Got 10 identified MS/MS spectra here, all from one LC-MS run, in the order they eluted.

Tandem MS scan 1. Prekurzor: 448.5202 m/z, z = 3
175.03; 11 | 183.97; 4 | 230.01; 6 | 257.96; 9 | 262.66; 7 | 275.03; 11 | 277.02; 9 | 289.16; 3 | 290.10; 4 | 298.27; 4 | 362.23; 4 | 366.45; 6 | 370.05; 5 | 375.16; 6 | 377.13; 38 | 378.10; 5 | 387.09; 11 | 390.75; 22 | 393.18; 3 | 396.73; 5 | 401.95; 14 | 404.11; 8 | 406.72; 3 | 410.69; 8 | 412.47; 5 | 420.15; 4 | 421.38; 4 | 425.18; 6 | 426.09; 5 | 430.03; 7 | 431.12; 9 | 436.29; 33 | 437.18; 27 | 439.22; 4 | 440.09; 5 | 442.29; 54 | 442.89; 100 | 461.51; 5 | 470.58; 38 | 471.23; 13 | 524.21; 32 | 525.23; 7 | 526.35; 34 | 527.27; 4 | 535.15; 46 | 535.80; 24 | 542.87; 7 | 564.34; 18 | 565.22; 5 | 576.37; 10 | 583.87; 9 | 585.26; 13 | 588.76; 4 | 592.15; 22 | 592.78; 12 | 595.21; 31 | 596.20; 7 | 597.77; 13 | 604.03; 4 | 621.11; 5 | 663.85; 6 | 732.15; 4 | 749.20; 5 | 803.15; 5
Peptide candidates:
- C(cam)NEC(cam)GKAFSDR [99%]
Ion assignments:
535.15: y9(2+)
470.58: y8(2+)
377.13: y3
526.35: y9-H2O(2+)
524.21: y4
595.21: y5
592.15: y10(2+)
390.75: y7(2+)
585.26: b10(2+)
275.03: b2
175.03: y1
387.09: b3-NH3
576.37: b10-H2O(2+)
257.96: b2-NH3
404.11: b3
410.69: b7(2+)
525.23: y4 M+1
596.20: y5 M+1
375.16: b6(2+)
378.10: y3 M+1
749.20: b6
621.11: b5
298.27: y5(2+)
290.10: y2
362.23: y6(2+)

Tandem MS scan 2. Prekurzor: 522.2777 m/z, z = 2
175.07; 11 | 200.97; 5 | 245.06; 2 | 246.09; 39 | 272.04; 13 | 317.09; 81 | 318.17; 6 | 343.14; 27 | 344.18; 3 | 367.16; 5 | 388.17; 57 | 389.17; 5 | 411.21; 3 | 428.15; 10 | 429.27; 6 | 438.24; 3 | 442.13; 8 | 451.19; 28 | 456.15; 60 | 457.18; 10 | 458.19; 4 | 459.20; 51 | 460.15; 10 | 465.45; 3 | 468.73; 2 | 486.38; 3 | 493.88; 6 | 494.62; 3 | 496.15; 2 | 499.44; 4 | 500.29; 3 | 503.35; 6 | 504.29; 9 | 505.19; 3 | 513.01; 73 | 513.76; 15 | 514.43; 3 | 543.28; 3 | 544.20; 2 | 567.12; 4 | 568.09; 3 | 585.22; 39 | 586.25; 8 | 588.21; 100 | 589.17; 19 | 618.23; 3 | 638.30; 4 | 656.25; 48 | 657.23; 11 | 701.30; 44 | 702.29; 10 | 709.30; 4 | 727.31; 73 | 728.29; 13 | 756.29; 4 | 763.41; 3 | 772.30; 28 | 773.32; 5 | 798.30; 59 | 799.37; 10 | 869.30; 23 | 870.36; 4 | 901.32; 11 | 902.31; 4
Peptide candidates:
- AAEALEAAAAR [99%]
Ion assignments:
588.21: y6
317.09: y3
513.01: p-H2O(2+)
727.31: b8
456.15: b5
798.30: b9
388.17: y4
459.20: y5
656.25: b7
701.30: y7
585.22: b6
246.09: y2
772.30: y8
451.19: y9(2+)
343.14: b4
869.30: b10
589.17: y6 M+1
728.29: b8 M+1
272.04: b3
657.23: b7 M+1
175.07: y1
901.32: y9
457.18: b5 M+1
799.37: b9 M+1
702.29: y7 M+1
428.15: a5
460.15: y5 M+1
586.25: b6 M+1
773.32: y8 M+1
389.17: y4 M+1
567.12: b6-H2O
638.30: b7-H2O
902.31: y9 M+1
870.36: b10 M+1
709.30: b8-H2O
438.24: b5-H2O

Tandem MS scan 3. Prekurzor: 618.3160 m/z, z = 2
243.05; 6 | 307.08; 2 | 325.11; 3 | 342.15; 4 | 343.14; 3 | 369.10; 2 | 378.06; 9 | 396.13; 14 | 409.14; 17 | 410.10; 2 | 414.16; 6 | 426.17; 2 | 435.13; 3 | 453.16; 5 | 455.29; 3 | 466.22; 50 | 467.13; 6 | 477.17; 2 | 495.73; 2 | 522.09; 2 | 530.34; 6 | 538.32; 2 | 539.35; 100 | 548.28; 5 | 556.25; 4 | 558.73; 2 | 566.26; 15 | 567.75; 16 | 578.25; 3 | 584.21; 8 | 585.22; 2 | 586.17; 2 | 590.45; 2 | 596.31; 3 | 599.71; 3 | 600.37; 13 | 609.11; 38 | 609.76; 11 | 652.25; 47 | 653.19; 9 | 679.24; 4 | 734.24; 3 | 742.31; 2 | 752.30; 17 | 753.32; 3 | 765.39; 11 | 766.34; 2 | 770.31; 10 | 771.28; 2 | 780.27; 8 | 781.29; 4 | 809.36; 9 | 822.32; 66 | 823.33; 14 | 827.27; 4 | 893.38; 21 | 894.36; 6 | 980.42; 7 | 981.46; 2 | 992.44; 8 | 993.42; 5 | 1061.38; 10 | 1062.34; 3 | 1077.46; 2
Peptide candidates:
- TGPSAGLWGPHR [99%]
Ion assignments:
539.35: y10(2+)
822.32: y7
466.22: y4
652.25: y5
609.11: p-H2O(2+)
893.38: y8
752.30: b8-H2O
409.14: y3
567.75: y11(2+)
566.26: b7-H2O
823.33: y7 M+1
396.13: b5-H2O
765.39: y6
1061.38: b11
770.31: b8
809.36: b9-H2O
653.19: y5 M+1
584.21: b7
980.42: y9
467.13: y4 M+1
894.36: y8 M+1
414.16: b5
453.16: b6-H2O
556.25: a7
827.27: b9
753.32: b8-H2O M+1
1062.34: b11 M+1
325.11: b4-H2O
585.22: b7 M+1
1077.46: y10
766.34: y6 M+1
410.10: y3 M+1
742.31: a8
981.46: y9 M+1
771.28: b8 M+1

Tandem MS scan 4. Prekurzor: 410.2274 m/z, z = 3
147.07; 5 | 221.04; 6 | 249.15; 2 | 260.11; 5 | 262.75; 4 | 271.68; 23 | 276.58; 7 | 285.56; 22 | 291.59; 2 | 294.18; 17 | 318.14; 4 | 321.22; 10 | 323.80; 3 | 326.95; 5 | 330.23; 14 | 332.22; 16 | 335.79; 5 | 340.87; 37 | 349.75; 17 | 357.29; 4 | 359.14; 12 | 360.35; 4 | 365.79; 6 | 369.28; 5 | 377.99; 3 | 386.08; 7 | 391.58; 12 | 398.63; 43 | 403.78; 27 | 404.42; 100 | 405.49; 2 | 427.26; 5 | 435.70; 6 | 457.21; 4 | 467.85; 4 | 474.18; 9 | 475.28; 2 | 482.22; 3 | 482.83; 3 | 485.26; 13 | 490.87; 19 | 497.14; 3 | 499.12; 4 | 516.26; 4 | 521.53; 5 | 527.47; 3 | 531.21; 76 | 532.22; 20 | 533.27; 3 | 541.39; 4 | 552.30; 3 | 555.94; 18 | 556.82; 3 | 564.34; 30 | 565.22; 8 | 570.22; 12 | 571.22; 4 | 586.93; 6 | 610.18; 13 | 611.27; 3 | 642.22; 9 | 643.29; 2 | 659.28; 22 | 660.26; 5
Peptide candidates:
- TFHLAQGDVLK [99%]
Ion assignments:
404.42: p-H2O(3+)
531.21: y5
340.87: b6-H2O(2+)
564.34: y10(2+)
659.28: y6
285.56: b5(2+)
532.22: y5 M+1
490.87: y9(2+)
349.75: b6(2+)
330.23: y6(2+)
485.26: b9(2+)
570.22: b5
359.14: y3
321.22: y6-H2O(2+)
474.18: y4
642.22: y6-NH3
386.08: b3
221.04: a2
660.26: y6 M+1
260.11: y2
147.07: y1
499.12: b4
571.22: b5 M+1
457.21: y4-NH3
643.29: y6-NH3 M+1
475.28: y4 M+1

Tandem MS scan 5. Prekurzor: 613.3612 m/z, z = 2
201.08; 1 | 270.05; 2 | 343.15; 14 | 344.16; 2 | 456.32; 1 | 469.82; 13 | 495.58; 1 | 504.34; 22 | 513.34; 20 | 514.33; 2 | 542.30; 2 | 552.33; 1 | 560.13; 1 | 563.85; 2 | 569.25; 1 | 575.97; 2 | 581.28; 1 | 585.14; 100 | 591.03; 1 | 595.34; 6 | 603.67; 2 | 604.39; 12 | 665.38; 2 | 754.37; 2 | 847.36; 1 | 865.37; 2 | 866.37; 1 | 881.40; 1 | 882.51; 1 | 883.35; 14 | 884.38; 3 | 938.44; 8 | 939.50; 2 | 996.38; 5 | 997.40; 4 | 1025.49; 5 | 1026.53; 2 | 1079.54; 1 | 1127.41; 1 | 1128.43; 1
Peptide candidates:
- VTSPSGQLIPVK [99%]
Ion assignments:
504.34: y10-H2O(2+)
513.34: y10(2+)
883.35: b9
343.15: y3
469.82: y9(2+)
604.39: p-H2O(2+)
938.44: y9
1025.49: y10
884.38: b9 M+1
865.37: b9-H2O
939.50: y9 M+1
270.05: b3-H2O
1026.53: y10 M+1
1079.54: b11

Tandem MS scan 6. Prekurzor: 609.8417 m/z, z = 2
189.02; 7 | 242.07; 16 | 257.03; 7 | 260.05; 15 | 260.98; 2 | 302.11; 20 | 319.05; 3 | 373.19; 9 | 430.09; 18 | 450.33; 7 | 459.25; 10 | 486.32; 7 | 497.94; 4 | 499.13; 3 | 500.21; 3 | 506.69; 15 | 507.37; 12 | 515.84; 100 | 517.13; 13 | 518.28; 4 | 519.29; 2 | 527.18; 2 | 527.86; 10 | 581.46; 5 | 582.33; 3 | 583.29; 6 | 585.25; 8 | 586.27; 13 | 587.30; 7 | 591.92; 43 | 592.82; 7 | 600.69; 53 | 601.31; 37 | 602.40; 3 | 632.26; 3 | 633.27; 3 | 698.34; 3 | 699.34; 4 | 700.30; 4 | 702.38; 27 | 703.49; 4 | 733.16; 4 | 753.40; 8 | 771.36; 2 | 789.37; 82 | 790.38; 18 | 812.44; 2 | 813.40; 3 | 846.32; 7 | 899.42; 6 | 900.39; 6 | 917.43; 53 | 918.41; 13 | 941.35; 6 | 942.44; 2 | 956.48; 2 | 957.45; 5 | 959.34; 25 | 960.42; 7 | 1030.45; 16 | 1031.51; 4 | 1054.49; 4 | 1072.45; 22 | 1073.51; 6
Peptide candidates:
- GMLQSTDLILK [99%]
Ion assignments:
515.84: y9(2+)
789.37: y7
917.43: y8
600.69: p-H2O(2+)
601.31: y5
702.38: y6
959.34: b9
1072.45: b10
302.11: b3
790.38: y7 M+1
430.09: b4
242.07: y2-H2O
1030.45: y9
260.05: y2
506.69: y9-H2O(2+)
517.13: b5
918.41: y8 M+1
459.25: y8(2+)
373.19: y3
846.32: b8
189.02: b2
960.42: b9 M+1
486.32: y4
900.39: y8-NH3
583.29: y5-H2O
1073.51: b10 M+1
941.35: b9-H2O
899.42: y8-H2O
733.16: b7
518.28: b5 M+1
1031.51: y9 M+1
703.49: y6 M+1
1054.49: b10-H2O
602.40: y5 M+1
771.36: y7-H2O

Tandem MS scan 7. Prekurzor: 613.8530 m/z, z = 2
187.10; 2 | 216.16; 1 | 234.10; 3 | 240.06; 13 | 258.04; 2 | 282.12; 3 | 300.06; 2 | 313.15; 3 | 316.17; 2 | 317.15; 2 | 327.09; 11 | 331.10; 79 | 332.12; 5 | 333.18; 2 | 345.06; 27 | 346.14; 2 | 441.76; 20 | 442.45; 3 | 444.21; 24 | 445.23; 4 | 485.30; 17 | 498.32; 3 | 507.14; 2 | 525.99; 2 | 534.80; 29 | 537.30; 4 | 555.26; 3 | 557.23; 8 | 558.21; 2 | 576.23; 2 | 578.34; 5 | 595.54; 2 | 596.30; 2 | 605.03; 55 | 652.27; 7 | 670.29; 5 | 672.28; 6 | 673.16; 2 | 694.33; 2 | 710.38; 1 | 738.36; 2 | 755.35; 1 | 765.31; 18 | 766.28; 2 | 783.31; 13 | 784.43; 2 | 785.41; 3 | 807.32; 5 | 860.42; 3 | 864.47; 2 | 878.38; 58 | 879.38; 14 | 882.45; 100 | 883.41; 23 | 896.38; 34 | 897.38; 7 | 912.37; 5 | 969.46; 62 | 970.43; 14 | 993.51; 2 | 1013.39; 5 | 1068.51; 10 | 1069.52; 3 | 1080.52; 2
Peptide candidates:
- ASVSPLDLLPSK [99%]
Ion assignments:
882.45: y8
331.10: y3
969.46: y9
878.38: b9-H2O
605.03: p-H2O(2+)
896.38: b9
534.80: y10(2+)
345.06: b4
444.21: y4
883.41: y8 M+1
441.76: y8(2+)
765.31: b8-H2O
485.30: y9(2+)
970.43: y9 M+1
879.38: b9-H2O M+1
240.06: b3-H2O
783.31: b8
327.09: b4-H2O
1068.51: y10
557.23: y5
652.27: b7-H2O
897.38: b9 M+1
672.28: y6
670.29: b7
578.34: y11(2+)
445.23: y4 M+1
537.30: b6-H2O
555.26: b6
313.15: y3-H2O
785.41: y7
234.10: y2
1069.52: y10 M+1
993.51: b10
784.43: b8 M+1
258.04: b3
1080.52: b11
558.21: y5 M+1
673.16: y6 M+1

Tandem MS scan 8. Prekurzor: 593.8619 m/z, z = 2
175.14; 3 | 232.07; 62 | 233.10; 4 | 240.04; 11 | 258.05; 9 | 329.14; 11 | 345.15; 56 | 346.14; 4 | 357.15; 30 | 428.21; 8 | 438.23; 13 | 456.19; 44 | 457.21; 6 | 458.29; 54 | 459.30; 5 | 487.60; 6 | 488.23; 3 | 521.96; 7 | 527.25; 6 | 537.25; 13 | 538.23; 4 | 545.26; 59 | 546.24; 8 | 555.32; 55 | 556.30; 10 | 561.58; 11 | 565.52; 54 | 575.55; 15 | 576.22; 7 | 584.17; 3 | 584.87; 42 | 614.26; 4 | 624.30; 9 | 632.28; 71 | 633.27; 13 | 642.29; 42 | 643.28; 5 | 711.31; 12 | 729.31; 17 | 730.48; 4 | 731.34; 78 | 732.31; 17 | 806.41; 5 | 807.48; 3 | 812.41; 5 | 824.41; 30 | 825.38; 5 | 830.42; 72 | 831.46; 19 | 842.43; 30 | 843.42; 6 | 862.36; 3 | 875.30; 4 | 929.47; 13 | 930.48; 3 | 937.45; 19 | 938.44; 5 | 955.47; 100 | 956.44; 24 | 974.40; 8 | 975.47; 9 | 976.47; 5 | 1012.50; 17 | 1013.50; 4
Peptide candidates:
- GSLVVVSSLLGR [99%]
Ion assignments:
955.47: b10
731.34: y7
830.42: y8
632.28: y6
232.07: y2
545.26: y5
345.15: y3
555.32: b6
458.29: y4
565.52: y11(2+)
456.19: b5
584.87: p-H2O(2+)
642.29: b7
824.41: b9-H2O
357.15: b4
842.43: b9
956.44: b10 M+1
937.45: b10-H2O
831.46: y8 M+1
732.31: y7 M+1
729.31: b8
1012.50: b11
929.47: y9
438.23: b5-H2O
537.25: b6-H2O
633.27: y6 M+1
711.31: b8-H2O
240.04: b3-H2O
329.14: a4
556.30: b6 M+1
624.30: b7-H2O
258.05: b3
428.21: a5
546.24: y5 M+1
521.96: y10(2+)
457.21: b5 M+1
843.42: b9 M+1
825.38: b9-H2O M+1
459.30: y4 M+1
938.44: b10-H2O M+1
643.28: b7 M+1
812.41: y8-H2O
1013.50: b11 M+1
538.23: b6-H2O M+1
730.48: b8 M+1
175.14: y1
930.48: y9 M+1

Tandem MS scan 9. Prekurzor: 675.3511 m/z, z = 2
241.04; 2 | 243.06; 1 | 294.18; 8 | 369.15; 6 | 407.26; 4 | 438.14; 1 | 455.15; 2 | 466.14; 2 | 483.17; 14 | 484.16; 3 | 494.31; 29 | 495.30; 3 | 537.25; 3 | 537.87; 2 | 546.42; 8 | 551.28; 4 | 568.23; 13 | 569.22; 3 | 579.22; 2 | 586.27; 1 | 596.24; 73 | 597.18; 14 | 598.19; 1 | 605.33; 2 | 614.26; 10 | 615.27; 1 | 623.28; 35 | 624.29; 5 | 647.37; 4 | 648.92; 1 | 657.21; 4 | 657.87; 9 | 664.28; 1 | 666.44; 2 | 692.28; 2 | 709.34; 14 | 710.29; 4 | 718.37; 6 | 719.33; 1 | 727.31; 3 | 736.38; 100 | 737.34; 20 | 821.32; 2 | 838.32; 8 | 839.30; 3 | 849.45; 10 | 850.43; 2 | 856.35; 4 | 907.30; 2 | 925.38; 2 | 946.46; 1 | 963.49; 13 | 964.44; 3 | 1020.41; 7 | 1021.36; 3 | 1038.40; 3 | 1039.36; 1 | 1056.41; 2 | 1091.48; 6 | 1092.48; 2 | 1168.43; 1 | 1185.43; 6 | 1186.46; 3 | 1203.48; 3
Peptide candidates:
- EEQNILESLFK [99%]
Ion assignments:
736.38: y6
596.24: b5-H2O
623.28: y5
494.31: y4
737.34: y6 M+1
483.17: b4-H2O
709.34: b6-H2O
963.49: y8
849.45: y7
614.26: b5
294.18: y2
546.42: y9(2+)
838.32: b7-H2O
1091.48: y9
718.37: y6-H2O
369.15: b3-H2O
624.29: y5 M+1
856.35: b7
407.26: y3
495.30: y4 M+1
727.31: b6
537.25: y9-H2O(2+)
1038.40: b9-H2O
964.44: y8 M+1
605.33: y5-H2O
850.43: y7 M+1
666.44: p-H2O(2+)
241.04: b2-H2O
925.38: b8-H2O
1092.48: y9 M+1
615.27: b5 M+1

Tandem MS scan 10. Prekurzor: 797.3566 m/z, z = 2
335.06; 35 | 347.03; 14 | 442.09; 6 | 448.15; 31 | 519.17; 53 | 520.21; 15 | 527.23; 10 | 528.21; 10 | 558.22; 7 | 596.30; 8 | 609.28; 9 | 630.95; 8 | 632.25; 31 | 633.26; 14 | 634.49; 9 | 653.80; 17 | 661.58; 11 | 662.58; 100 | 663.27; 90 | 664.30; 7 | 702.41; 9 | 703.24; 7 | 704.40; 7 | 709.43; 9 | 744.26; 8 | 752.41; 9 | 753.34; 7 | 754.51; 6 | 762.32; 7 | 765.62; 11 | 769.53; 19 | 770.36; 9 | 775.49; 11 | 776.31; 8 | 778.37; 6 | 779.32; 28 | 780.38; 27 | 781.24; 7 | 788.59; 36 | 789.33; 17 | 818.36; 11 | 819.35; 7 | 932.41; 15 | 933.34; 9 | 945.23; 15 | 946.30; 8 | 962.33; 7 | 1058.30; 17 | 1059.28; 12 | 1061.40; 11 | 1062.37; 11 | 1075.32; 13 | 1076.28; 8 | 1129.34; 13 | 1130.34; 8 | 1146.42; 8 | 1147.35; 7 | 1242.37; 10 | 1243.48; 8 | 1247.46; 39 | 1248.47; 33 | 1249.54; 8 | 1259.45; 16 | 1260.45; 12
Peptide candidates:
- WC(cam)WENWLAIC(cam)R [99%]
Ion assignments:
519.17: y4
1247.46: y9
788.59: p-H2O(2+)
335.06: y2
1248.47: y9 M+1
448.15: y3
632.25: y5
1058.30: b7-NH3
1259.45: b9
945.23: b6-NH3
932.41: y7
520.21: y4 M+1
633.26: y5 M+1
347.03: b2
1129.34: b8-NH3
1075.32: b7
1059.28: b7-NH3 M+1
1260.45: b9 M+1
818.36: y6
1061.40: y8
1242.37: b9-NH3
933.34: y7 M+1
1130.34: b8-NH3 M+1
946.30: b6-NH3 M+1
1243.48: b9-NH3 M+1
1076.28: b7 M+1
1146.42: b8
962.33: b6
819.35: y6 M+1

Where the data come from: Experimental condition: run type: standard; material: synthetic tryptic peptide pool. How were the spectra acquired? On Orbitrap Fusion ETD, using CID. Fragment tolerance: 0.5 m/z. The sample consists of synthetic peptides.